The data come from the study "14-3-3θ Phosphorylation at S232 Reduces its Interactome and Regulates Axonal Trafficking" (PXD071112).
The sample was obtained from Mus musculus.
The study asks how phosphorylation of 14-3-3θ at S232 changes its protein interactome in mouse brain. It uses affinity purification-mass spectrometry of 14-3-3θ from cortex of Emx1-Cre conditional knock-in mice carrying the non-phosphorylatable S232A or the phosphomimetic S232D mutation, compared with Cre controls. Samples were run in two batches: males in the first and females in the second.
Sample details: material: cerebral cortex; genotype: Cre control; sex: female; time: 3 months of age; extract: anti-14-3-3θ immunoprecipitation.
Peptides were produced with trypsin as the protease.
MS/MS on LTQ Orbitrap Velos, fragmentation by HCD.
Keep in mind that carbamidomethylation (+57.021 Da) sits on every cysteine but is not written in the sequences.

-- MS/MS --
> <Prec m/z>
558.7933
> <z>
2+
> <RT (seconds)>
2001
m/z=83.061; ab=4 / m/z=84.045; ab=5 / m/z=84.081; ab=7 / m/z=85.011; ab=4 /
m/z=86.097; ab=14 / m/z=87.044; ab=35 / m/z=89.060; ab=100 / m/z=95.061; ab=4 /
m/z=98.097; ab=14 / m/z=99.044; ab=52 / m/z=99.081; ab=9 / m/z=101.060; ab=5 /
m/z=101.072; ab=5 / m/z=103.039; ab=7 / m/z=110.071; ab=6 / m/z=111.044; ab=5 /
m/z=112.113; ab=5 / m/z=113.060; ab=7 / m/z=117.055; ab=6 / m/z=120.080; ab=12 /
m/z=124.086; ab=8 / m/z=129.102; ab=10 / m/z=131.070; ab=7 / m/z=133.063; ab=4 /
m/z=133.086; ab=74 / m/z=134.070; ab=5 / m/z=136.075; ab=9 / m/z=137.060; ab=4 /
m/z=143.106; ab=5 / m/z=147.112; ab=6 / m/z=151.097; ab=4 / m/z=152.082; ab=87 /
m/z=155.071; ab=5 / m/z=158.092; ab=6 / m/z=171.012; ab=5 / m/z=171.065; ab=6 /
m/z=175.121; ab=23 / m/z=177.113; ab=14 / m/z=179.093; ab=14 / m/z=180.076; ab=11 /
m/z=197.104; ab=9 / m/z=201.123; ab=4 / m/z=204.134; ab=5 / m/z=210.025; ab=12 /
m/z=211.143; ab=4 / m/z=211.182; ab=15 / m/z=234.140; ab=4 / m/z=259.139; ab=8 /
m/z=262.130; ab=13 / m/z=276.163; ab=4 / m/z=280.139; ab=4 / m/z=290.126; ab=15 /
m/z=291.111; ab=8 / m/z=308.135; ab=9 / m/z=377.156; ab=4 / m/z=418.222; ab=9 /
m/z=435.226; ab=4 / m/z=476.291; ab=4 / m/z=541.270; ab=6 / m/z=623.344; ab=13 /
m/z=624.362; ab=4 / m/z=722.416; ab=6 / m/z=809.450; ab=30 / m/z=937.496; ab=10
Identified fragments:
ion	m/z
y1 +R	175.121
y2 +T	276.163
y4 +TV	476.291
y5 +F	623.344
y6 +V	722.416
y7 +S	809.450
y8 +Q	937.496
b1 +(ac)-H	180.076
b2 +Q	308.135
y1-NH3	158.092
y2-NH3	259.139
b2-H2O	290.126
b2-NH3	291.111
b3-H2O	377.156
a1	152.082
a2	280.139
Imm-Q-NH3	84.045
Imm-Q	101.072
Imm-H	110.071
Imm-F	120.080
Proposed peptide: (ac)-HQSVFTVTR
Certainty: probable
Mods: acetylation on the N-terminus
Theoretical neutral mass: 1115.5724 Da
Error: -0.3 ppm
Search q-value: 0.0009
Order not fixed by the main ion series: T6-V7